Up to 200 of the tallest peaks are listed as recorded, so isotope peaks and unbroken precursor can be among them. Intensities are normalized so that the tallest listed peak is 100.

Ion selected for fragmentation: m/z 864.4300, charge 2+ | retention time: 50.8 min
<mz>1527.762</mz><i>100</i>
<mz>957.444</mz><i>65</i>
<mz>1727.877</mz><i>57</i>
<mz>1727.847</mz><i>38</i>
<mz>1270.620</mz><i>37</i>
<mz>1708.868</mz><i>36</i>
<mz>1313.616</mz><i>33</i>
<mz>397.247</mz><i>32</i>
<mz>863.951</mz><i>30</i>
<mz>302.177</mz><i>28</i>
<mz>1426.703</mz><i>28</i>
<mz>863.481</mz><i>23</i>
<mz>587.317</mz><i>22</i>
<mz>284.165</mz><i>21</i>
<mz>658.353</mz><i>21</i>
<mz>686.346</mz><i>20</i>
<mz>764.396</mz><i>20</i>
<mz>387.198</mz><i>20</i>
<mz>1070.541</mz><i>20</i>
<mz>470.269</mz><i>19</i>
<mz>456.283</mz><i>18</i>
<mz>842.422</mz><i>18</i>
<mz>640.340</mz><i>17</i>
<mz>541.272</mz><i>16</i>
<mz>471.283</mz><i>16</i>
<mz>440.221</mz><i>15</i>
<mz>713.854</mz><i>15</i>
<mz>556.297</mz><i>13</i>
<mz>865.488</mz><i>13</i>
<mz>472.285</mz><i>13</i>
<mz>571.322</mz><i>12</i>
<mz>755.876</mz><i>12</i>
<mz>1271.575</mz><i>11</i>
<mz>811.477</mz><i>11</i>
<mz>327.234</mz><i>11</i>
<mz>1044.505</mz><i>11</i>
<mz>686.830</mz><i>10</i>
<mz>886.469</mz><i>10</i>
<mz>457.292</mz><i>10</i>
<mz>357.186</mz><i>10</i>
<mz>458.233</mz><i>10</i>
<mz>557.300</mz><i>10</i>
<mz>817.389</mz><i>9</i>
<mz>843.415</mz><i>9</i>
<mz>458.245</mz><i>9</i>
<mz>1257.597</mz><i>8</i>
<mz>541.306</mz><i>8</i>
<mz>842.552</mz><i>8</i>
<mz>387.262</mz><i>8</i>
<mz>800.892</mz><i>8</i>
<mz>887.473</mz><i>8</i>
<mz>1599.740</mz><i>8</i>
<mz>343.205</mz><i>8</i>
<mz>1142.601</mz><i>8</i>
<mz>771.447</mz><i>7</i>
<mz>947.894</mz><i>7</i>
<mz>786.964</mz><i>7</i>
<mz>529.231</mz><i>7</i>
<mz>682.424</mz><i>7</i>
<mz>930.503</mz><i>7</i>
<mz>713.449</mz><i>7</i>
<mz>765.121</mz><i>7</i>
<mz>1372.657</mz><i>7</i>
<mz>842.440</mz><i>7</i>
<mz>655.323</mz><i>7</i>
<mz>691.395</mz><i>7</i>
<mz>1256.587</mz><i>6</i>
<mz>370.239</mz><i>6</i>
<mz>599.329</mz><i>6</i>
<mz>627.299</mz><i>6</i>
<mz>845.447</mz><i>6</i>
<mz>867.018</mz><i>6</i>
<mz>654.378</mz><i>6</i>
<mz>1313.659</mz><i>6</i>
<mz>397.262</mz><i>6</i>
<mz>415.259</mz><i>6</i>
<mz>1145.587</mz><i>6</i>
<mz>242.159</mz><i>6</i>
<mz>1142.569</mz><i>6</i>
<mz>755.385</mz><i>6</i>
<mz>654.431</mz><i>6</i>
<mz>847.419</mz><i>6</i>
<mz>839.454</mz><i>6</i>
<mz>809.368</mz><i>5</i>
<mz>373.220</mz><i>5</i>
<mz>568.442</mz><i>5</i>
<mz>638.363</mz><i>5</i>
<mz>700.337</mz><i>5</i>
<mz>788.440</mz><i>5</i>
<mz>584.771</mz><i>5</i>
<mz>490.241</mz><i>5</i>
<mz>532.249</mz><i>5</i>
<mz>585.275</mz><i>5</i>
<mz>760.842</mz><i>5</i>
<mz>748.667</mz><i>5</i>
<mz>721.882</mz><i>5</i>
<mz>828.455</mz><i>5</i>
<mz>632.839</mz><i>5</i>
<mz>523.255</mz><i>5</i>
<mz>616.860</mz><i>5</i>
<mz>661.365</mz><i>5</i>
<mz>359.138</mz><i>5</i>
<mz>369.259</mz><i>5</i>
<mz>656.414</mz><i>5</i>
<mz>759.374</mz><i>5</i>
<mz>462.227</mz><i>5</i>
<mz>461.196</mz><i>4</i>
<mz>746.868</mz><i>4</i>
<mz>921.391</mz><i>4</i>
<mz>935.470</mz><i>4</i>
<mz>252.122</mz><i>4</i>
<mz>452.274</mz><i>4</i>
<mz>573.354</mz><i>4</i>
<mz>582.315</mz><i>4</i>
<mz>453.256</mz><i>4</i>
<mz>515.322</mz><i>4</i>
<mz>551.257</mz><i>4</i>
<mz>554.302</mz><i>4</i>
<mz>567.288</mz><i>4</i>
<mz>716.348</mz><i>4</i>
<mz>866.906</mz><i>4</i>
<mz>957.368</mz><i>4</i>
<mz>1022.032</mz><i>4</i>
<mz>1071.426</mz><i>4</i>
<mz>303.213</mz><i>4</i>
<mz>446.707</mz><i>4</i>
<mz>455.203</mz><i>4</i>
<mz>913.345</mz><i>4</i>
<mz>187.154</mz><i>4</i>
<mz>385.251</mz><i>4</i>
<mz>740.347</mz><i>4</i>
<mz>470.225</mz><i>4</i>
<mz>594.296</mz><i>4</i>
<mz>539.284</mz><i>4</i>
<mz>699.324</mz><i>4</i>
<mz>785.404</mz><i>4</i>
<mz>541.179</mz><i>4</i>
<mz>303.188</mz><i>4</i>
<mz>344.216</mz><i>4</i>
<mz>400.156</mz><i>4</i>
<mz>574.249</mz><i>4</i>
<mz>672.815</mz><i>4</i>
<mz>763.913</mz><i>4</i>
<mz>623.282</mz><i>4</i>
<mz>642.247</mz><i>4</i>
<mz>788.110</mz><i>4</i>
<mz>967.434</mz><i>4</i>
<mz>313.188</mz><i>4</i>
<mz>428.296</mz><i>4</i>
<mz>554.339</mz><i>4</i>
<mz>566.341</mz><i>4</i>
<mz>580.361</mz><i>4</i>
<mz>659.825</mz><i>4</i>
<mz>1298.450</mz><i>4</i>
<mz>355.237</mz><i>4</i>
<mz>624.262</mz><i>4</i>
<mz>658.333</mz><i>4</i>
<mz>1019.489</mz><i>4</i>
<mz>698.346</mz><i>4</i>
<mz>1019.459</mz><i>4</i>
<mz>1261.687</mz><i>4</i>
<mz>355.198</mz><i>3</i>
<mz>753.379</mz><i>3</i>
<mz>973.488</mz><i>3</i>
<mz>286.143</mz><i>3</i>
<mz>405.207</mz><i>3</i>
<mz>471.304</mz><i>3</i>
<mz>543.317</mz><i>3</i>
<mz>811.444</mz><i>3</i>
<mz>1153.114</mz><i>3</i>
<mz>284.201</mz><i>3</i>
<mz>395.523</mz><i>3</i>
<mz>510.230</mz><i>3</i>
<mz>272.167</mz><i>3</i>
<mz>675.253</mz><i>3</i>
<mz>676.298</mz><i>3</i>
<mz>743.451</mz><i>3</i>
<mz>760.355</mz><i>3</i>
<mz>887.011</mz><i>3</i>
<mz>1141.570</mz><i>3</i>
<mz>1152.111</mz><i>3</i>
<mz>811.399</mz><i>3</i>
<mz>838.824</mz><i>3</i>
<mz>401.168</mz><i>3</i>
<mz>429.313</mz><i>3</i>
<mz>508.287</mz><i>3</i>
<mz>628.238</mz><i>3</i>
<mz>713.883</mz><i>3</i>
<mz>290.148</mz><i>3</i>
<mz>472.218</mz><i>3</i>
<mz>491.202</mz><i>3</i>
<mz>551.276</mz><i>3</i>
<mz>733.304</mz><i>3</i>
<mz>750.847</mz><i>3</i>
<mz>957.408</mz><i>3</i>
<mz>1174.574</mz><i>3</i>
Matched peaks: {"599.329": "y5", "785.404": "y7", "842.422": "y8", "957.444": "y9", "1070.541": "y10", "1141.570": "y11", "1256.587": "y12", "1313.616": "y13", "1426.703": "y14", "713.854": "y14++", "1527.762": "y15", "302.177": "b3", "415.259": "b4", "587.317": "b6", "658.353": "b7", "771.447": "b8", "886.469": "b9", "470.225": "y9-H2O++", "755.385": "y15-H2O++", "755.876": "y15-NH3++", "284.165": "b3-H2O", "397.247": "b4-H2O", "640.340": "b7-H2O", "387.262": "a4", "1727.877": "precursor", "286.143": "IGD internal", "887.473": "b9 13C", "1257.597": "y12 13C"}
Hits:
#1 TVTIGDAIDGGEFSFAK [0.99]
Mods: none; Matched intensity: 34%; Order not shown by the fragments: T1-V2, G11-E12, F13-K17

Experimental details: Species sampled: Arabidopsis thaliana. Sample details: material: seedlings; time: 10 days; extract: anti-GFP immunoprecipitation. The peptides come from proteins digested with trypsin. The peptide ions were fragmented by CID; the mass spectrometer was timsTOF Pro.